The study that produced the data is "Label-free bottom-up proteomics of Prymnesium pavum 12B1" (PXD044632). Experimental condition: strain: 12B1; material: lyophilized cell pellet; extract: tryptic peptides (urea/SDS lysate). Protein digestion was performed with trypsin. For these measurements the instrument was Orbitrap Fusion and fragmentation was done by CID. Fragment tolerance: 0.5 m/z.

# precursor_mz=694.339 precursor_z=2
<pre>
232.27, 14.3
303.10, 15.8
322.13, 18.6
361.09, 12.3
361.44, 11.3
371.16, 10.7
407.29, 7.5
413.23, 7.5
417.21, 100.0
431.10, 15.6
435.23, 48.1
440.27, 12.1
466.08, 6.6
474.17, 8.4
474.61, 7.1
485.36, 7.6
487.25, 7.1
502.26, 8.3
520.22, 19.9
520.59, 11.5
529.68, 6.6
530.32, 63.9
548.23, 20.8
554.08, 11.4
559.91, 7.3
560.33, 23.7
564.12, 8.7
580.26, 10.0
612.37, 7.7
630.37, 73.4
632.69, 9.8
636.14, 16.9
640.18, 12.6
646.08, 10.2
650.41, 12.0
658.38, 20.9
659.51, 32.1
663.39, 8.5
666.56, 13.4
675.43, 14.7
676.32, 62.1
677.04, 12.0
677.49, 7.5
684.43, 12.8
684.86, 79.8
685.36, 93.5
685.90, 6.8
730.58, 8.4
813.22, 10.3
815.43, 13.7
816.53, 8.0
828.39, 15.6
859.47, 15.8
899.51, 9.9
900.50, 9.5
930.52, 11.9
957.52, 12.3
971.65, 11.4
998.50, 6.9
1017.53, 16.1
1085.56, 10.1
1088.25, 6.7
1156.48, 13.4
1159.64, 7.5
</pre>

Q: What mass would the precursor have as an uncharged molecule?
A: In daltons, 1386.663, from (m/z − 1.00728) × 2.

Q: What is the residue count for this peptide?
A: Number of residues: 14.

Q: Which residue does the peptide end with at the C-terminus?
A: Arginine, R.

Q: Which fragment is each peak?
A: 232.27 -> y2, 303.10 -> y3, 371.16 -> b4, 413.23 -> y4-H2O, 431.10 -> y4, 440.27 -> b5-H2O, 466.08 -> y9^2+, 560.33 -> y5, 580.26 -> y12^2+, 640.18 -> b7-H2O, 658.38 -> b7, 659.51 -> y6, 685.36 -> precursor-H2O^2+, 730.58 -> y7, 828.39 -> b9, 859.47 -> y8, 930.52 -> y9, 957.52 -> b10, 1017.53 -> y10, 1085.56 -> b11, 1156.48 -> b12, 1159.64 -> y12

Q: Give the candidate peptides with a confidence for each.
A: VEAASAEAVEQAGR
Confidence in the match: near certain, 99%